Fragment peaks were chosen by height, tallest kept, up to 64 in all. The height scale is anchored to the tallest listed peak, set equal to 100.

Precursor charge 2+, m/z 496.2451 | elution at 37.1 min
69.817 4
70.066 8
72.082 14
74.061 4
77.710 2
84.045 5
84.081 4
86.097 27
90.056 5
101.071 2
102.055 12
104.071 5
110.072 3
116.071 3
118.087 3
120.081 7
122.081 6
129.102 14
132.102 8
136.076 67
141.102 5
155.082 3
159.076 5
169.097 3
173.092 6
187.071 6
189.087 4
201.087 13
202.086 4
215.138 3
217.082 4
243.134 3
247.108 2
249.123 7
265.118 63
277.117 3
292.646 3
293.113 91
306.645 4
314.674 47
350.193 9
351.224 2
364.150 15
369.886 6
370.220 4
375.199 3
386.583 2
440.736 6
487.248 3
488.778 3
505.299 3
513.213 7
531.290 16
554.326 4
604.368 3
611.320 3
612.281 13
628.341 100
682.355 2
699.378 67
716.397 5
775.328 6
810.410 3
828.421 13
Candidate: YEAPGVREA (99%)
Molecular formula: C43H66N12O15
Calculated mass: 990.4771 Da
Error: -1.4 ppm
Cleavages seen: 6 of 8
Source protein: Pre-mRNA-splicing factor SPF27 (BCAS2, O75934)
Taxon: Homo sapiens
Residues whose order the peaks leave open: G5-V6, R7-E8
Peak assignments:
69.817 4 ?
70.066 8 immonium P
72.082 14 immonium V
74.061 4 ?
77.710 2 ?
84.045 5 immonium E-H2O
84.081 4 ?
86.097 27 ?
90.056 5 y1
101.071 2 ?
102.055 12 immonium E
104.071 5 ?
110.072 3 ?
116.071 3 ?
118.087 3 ?
120.081 7 ?
122.081 6 ?
129.102 14 ?
132.102 8 ?
136.076 67 immonium Y
141.102 5 internal AP-CO
155.082 3 internal PG
159.076 5 ?
169.097 3 internal AP
173.092 6 ?
187.071 6 ?
189.087 4 ?
201.087 13 y2-H2O
202.086 4 ?
215.138 3 ?
217.082 4 ?
243.134 3 ?
247.108 2 ?
249.123 7 ?
265.118 63 a2
277.117 3 ?
292.646 3 ?
293.113 91 b2
306.645 4 ?
314.674 47 y6++
350.193 9 y7++
351.224 2 ?
364.150 15 b3
369.886 6 ?
370.220 4 ?
375.199 3 y3
386.583 2 ?
440.736 6 ?
487.248 3 ?
488.778 3 ?
505.299 3 ?
513.213 7 ?
531.290 16 y5
554.326 4 ?
604.368 3 ?
611.320 3 y6-NH3
612.281 13 ?
628.341 100 y6
682.355 2 y7-NH3
699.378 67 y7
716.397 5 ?
775.328 6 ?
810.410 3 y8-H2O
828.421 13 y8

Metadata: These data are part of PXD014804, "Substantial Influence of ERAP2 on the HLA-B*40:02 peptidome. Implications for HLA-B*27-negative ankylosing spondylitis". The analysed material came from Homo sapiens. Experimental condition: strain: HMy2.C1R transfected with HLA-B*40:02; material: B lymphoblastoid cells; extract: HLA class I-bound peptides (W6/32 immunoaffinity, acid elution). No protease step here; the peptides were measured undigested. Acquired on Q Exactive with HCD.